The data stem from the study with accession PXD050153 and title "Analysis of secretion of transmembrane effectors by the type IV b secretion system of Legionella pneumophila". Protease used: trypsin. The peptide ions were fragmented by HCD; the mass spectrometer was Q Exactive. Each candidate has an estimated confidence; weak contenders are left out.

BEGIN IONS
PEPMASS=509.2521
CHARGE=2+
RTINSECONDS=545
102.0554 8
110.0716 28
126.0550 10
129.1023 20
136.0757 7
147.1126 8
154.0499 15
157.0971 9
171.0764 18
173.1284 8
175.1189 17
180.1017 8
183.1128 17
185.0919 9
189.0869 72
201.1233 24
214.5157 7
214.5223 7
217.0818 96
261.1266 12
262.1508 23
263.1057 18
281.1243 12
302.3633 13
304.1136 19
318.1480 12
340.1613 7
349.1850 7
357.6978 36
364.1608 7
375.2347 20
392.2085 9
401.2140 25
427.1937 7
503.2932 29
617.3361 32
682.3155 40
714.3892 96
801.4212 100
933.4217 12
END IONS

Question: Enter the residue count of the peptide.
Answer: It contains 9 residues.

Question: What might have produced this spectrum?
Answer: SESPNQISR - 0.99

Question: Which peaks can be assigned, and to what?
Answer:
102.0554 Imm-E
157.0971 internal SP-CO
173.1284 internal IS-CO
175.1189 y1
183.1128 internal IS-H2O
185.0919 internal SP
189.0869 a2
201.1233 internal IS
217.0818 b2
262.1508 y2
304.1136 b3
340.1613 internal PNQ
349.1850 y6-NH3 2+
357.6978 y6 2+
375.2347 y3
392.2085 y7-H2O 2+
401.2140 y7 2+
427.1937 internal SPNQ
503.2932 y4
617.3361 y5
714.3892 y6
801.4212 y7